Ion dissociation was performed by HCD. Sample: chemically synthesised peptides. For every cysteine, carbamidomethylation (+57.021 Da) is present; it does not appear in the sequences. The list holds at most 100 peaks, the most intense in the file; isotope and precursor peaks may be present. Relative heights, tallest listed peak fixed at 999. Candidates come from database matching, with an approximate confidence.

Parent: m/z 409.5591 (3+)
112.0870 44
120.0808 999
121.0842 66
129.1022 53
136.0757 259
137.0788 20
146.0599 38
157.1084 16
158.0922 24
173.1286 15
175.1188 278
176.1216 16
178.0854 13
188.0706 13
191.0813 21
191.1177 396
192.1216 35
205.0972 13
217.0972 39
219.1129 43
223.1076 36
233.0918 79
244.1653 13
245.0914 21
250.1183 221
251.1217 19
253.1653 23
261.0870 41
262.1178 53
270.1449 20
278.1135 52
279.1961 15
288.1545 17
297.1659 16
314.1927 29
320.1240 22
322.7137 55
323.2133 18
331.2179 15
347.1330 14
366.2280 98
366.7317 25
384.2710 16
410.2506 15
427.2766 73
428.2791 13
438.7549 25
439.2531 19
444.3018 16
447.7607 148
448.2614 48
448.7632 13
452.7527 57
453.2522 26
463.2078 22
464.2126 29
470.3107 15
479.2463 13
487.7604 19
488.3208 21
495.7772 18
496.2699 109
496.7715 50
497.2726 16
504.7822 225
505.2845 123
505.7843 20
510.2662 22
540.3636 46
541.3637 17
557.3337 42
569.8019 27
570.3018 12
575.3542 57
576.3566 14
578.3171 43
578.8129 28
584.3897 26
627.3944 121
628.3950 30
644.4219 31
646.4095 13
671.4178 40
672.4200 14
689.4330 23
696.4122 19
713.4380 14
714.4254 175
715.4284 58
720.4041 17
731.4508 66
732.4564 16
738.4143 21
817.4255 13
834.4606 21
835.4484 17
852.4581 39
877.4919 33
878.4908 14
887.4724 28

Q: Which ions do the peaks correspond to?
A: 175.1188 y1; 331.2179 y2; 444.3018 y3; 279.1961 y4^2; 644.4219 y5; 322.7137 y5^2; 731.4508 y6; 366.2280 y6^2; 447.7607 y7^2; 504.7822 y8^2; 578.3171 y9^2; 219.1129 b2; 157.1084 y1-H2O; 158.0922 y1-NH3; 314.1927 y2-NH3; 427.2766 y3-NH3; 540.3636 y4-NH3; 627.3944 y5-NH3; 713.4380 y6-H2O; 714.4254 y6-NH3; 877.4919 y7-NH3; 438.7549 y7-H2O^2; 495.7772 y8-H2O^2; 496.2699 y8-NH3^2; 569.8019 y9-NH3^2; 191.1177 a2; 250.1183 internal NY-CO; 262.1178 internal FN; 270.1449 internal SSL-H2O; 278.1135 internal NY; 288.1545 internal SSL; 470.3107 internal SLLR; 112.0870 imm. R-NH3; 120.0808 imm. F; 136.0757 imm. Y; 121.0842 imm. F iso1; 137.0788 imm. Y iso1; 176.1216 y1 iso1; 192.1216 a2 iso1; 251.1217 internal NY-CO iso1; 323.2133 y5^2 iso1; 366.7317 y6^2 iso1; 428.2791 y3-NH3 iso1; 439.2531 y7-H2O^2 iso1; 448.2614 y7^2 iso1; 448.7632 y7^2 iso2; 496.7715 y8-NH3^2 iso1; 497.2726 y8-NH3^2 iso2; 505.2845 y8^2 iso1; 505.7843 y8^2 iso2; 541.3637 y4-NH3 iso1; 570.3018 y9-NH3^2 iso1; 628.3950 y5-NH3 iso1; 715.4284 y6-NH3 iso1; 732.4564 y6 iso1; 878.4908 y7-NH3 iso1

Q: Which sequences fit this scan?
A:
- AFNYSSLLRR (firm, 99%)

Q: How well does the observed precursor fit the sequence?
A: Error in ppm: -1.0 (calculated m/z 409.5595).

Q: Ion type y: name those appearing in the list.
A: y1, y2, y3, y4, y5, y6, y7, y8 and y9.

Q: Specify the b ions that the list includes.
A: b2.

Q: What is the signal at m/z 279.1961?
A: That peak, m/z 279.1961, is y4^2: the last 4 residues (LLRR), charge 2+.